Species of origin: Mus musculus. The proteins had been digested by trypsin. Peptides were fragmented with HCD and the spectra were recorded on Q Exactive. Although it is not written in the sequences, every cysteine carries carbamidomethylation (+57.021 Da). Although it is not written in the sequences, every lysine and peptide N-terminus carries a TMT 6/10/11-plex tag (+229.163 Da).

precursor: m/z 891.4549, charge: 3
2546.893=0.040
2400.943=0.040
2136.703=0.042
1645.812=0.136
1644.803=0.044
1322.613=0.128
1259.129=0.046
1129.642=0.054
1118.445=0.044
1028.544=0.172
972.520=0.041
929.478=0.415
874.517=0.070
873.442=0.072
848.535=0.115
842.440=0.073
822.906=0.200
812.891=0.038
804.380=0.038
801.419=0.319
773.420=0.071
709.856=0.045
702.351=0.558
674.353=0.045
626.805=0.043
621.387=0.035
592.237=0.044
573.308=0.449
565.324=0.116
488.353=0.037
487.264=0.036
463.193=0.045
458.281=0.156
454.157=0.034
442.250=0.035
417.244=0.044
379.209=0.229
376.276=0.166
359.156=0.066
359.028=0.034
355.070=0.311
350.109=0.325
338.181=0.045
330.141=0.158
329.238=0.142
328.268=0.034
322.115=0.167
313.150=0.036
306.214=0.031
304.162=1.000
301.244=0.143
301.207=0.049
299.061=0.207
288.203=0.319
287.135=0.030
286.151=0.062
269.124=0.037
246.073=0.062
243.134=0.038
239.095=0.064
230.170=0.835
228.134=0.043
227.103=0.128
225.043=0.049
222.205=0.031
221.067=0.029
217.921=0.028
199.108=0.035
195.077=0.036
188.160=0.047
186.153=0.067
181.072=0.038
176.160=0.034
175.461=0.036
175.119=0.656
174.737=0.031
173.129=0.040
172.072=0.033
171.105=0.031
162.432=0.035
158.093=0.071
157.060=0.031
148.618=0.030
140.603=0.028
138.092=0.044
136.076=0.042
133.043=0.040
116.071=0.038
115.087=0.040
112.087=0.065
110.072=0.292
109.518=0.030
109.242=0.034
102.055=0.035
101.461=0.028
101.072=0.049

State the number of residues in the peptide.
It contains 18 residues.

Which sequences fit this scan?
VEDEVQVPECEPEKEEIR
Certainty: 0.99

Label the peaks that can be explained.
m/z 230.170: tag ion
m/z 175.119: y1
m/z 702.351: b4
m/z 573.308: b3
m/z 929.478: b6
m/z 801.419: b5
m/z 288.203: y2
m/z 822.906: y11²⁺
m/z 1028.544: b7
m/z 458.281: b2
m/z 301.244: a1
m/z 329.238: b1
m/z 565.324: y7²⁺
m/z 842.440: internal PEKEE
m/z 773.420: a5
m/z 158.093: y1-NH3
m/z 112.087: immonium R-NH3
m/z 1129.642: y7
m/z 101.072: immonium Q
m/z 709.856: y9²⁺
m/z 674.353: a4
m/z 1644.803: y11
m/z 417.244: y3
m/z 133.043: immonium C(cam)
m/z 102.055: immonium E

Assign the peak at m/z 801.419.
Ion: b5. m/z: 801.419. Corresponds to the first 5 residues (VEDEV), charge 1+.